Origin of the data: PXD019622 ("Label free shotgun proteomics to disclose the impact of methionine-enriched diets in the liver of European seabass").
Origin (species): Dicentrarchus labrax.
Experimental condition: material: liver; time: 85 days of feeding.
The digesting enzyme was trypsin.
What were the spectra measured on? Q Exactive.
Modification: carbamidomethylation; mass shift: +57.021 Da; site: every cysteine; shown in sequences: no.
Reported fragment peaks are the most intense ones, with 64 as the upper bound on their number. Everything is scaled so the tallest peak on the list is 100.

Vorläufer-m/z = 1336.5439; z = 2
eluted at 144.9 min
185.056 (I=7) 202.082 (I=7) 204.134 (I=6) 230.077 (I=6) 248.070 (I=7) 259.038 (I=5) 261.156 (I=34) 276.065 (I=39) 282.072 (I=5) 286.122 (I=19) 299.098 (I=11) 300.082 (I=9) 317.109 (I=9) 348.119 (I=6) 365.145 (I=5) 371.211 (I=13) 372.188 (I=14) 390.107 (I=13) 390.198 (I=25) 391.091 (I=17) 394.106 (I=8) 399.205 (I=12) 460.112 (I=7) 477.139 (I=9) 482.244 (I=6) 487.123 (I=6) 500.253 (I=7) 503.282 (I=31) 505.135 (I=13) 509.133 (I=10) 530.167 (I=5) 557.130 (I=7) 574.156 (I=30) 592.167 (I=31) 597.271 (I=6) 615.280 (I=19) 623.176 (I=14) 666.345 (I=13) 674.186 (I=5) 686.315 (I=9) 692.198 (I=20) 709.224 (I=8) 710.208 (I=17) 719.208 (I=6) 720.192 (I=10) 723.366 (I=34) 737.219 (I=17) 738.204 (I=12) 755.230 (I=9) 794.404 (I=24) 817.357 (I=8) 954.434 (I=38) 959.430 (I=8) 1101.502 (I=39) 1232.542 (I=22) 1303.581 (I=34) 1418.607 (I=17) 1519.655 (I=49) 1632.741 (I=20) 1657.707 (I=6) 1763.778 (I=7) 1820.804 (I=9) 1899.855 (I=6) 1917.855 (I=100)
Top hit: DCDNSYPGMITDAMFCAGYLEGGK - almost certain, 99%
Formula: C112H166N28O40S4; Monoisotopic mass: 2671.0699 Da; Error: +1.3 ppm; Share of listed intensity explained: 81%; Bond coverage: 21 of 23; Residues whose order the peaks leave open: D1-C2, G23-K24
What each peak is:
  202.082 internal NS
  204.134 y2+
  230.077 internal DN
  248.070 a2+
  261.156 y3+
  276.065 b2+
  286.122 internal PGM
  299.098 internal DNS-H2O
  317.109 internal DNS
  365.145 internal NSY
  372.188 y4-H2O+
  390.107 internal CDN
  390.198 y4+
  391.091 b3+
  399.205 internal PGMI
  477.139 a4+
  487.123 b4-H2O+
  500.253 internal PGMIT
  503.282 y5+
  505.135 b4+
  574.156 b5-H2O+
  592.167 b5+
  615.280 internal PGMITD
  666.345 y6+
  723.366 y7+
  737.219 b6-H2O+
  738.204 b6-NH3+
  755.230 b6+
  794.404 y8+
  954.434 y9+
  959.430 y18++
  1101.502 y10+
  1232.542 y11+
  1303.581 y12+
  1418.607 y13+
  1519.655 y14+
  1632.741 y15+
  1763.778 y16+
  1820.804 y17+
  1899.855 y18-H2O+
  1917.855 y18+